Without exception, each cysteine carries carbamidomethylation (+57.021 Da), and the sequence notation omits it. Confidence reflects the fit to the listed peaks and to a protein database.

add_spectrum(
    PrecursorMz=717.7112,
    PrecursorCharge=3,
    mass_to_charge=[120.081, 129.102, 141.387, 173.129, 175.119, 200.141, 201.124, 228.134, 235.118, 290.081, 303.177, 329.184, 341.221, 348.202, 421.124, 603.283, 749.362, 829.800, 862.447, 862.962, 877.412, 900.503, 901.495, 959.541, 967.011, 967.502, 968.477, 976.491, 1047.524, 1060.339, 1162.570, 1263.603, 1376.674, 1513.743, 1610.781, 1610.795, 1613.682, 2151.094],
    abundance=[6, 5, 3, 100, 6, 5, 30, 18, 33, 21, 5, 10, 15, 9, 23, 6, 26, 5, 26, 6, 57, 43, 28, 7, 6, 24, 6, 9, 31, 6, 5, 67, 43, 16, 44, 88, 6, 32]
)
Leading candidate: TVQVIPHITDAVQEW[+31.9898]VQR - 0.85; something unlisted - 0.15
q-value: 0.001 | Taxon: Trichoplusia ni
Peak identities: a2 = 173.129; y1 = 175.119; int VQ-CO = 200.141; b2 = 201.124; int VQ = 228.134; int PH = 235.118; y2 = 303.177; b3 = 329.184; int QVI = 341.221; int IPH = 348.202; y4-NH3 = 603.283; y5 = 749.362; y14^2+ = 862.447; y6 = 877.412; y16-H2O^2+ = 967.011; y16-NH3^2+ = 967.502; y7 = 976.491; y8 = 1047.524; y9 = 1162.570; y10 = 1263.603; y11 = 1376.674; y12 = 1513.743; y13 = 1610.795

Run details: The study covers Spodoptera frugiperda and Trichoplusia ni. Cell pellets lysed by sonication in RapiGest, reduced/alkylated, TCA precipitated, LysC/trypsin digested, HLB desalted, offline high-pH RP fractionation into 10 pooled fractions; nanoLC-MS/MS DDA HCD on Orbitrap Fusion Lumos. Conditions of this sample: strain: High Five; material: cells; extract: tryptic peptides, high pH reversed-phase prefractionated; method: MaxQuant Andromeda peak list, HCD FTMS. Cleaved with trypsin. Fragments with a clear isotope pattern were recalculated as singly charged ions.